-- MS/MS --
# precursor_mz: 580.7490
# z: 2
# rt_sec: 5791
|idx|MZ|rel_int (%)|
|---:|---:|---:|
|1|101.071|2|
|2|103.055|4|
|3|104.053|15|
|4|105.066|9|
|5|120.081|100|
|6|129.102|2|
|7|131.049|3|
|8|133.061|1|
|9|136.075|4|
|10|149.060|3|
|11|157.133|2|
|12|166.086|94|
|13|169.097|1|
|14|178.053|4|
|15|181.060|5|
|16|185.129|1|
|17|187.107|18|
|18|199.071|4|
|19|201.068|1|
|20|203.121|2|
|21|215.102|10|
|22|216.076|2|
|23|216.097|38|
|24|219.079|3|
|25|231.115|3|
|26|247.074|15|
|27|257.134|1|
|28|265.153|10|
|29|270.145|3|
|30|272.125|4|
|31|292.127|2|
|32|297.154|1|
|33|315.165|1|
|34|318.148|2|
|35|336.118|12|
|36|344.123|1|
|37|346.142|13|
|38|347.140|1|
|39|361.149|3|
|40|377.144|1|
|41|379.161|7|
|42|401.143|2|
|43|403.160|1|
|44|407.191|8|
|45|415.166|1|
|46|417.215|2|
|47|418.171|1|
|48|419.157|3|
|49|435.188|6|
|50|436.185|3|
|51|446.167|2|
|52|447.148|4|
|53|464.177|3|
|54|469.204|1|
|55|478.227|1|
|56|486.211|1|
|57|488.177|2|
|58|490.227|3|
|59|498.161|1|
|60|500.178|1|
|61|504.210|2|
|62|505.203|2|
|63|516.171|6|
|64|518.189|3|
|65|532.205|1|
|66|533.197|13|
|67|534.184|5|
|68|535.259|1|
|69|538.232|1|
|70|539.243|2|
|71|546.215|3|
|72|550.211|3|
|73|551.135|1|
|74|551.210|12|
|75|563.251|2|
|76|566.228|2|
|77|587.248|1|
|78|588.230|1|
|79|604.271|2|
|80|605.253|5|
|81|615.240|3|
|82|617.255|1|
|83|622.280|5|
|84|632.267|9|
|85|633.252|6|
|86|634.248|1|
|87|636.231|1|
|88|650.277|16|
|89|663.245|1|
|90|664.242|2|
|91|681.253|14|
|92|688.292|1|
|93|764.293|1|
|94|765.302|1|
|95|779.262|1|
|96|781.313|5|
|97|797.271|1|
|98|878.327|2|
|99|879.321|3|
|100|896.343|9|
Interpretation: SQYGDVMDVF (0.98)
Mods: none
Chemical formula: C51H73N11O18S
Monoisotopic mass: 1159.4856 Da
Intensity explained: 76%
Bonds covered: 8 of 9
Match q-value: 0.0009
Source protein: TAR DNA-binding protein 43 (TARDBP, Q13148)
Taxon: Homo sapiens
Observed mass: 1159.483 Da
Order taken from the database: S1-Q2
What each peak is:
immonium Q: 101.071
immonium M: 104.053
immonium F: 120.081
immonium Y: 136.075
y1: 166.086
int(DV-CO): 187.107
b2-NH3: 199.071
int(VM-CO): 203.121
int(DV): 215.102
b2: 216.097
int(MD-CO): 219.079
int(VM): 231.115
int(MD): 247.074
y2: 265.153
int(GDV): 272.125
int(QY): 292.127
int(YGD): 336.118
int(DVM): 346.142
b3-H2O: 361.149
b3: 379.161
int(GDVM): 403.160
b4-H2O: 418.171
b4-NH3: 419.157
int(YGDV): 435.188
b4: 436.185
int(QYGD): 464.177
b5-H2O: 533.197
b5-NH3: 534.184
b5: 551.210
a6: 622.280
b6-H2O: 632.267
b6-NH3: 633.252
b6: 650.277
b7-NH3: 764.293
b7: 781.313
b8-H2O: 878.327
b8-NH3: 879.321
b8: 896.343

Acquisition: Sampled organism(s): Homo sapiens. Sample details: material: prefrontal cortex, sarkosyl-insoluble filament extract; clinical group: FTLD-TDP type C; extract: sarkosyl-insoluble, chymotrypsin digest; fraction: 2. Digestion protease: chymotrypsin. Acquired on Q Exactive Plus with HCD.